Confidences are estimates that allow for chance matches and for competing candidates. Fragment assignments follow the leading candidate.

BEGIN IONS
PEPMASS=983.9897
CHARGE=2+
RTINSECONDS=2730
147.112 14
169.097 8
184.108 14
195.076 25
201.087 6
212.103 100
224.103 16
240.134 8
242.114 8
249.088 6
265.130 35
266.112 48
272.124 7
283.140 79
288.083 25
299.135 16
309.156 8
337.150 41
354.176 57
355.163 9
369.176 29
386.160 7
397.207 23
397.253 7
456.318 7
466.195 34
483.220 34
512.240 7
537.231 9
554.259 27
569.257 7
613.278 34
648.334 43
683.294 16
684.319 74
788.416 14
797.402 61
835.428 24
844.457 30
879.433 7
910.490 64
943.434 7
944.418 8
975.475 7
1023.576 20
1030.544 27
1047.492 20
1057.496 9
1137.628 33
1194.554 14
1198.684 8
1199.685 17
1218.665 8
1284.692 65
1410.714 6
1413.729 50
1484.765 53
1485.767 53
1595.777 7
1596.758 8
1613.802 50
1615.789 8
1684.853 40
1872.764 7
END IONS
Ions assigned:
147.11,y1 +K
397.21,y3 +SY
512.24,y4 +D
613.28,y5 +T
684.32,y6 +A
797.40,y7 +L
910.49,y8 +L
1023.58,y9 +I
1137.63,y10 +N
1284.69,y11 +F
1413.73,y12 +E
1484.77,y13 +A
1613.80,y14 +E
1684.85,y15 +A
212.10,b2 +NP
283.14,b3 +A
354.18,b4 +A
483.22,b5 +E
554.26,b6 +A
683.29,b7 +E
944.42,b9 +FN
1057.50,b10 +I
1595.78,y14-H2O
1596.76,y14-NH3
195.08,b2-NH3
265.13,b3-H2O
266.11,b3-NH3
337.15,b4-NH3
466.20,b5-NH3
537.23,b6-NH3
184.11,a2
975.48,precursor-NH3++
169.10,internal PA
201.09,internal AE
240.13,internal PAA
272.12,internal AAE
369.18,internal PAAE
569.26,internal PAAEAE
1485.77,y13 isotope
Proposed sequence: NPAAEAEFNILLATDSYK
Confidence in the match: very strong, 99%
PTMs: none | Molecular formula: C88H135N21O30 | Precursor error: -1.8 ppm | Explained intensity: 78% | Cleavages seen: 15 of 17 | Source protein: Nicotinamide phosphoribosyltransferase (NAMPT, P43490) | Position in protein: 2-19 | Organism: Homo sapiens | Precursor neutral mass: 1965.965 Da

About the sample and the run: The sample was obtained from Homo sapiens. The sample: run type: fraction series; strain: MHCC97H; material: cells; health: hepatocellular carcinoma; method: Q Exactive, data-dependent LC-MS/MS; fraction: fraction 6. Method used for fragmentation: HCD.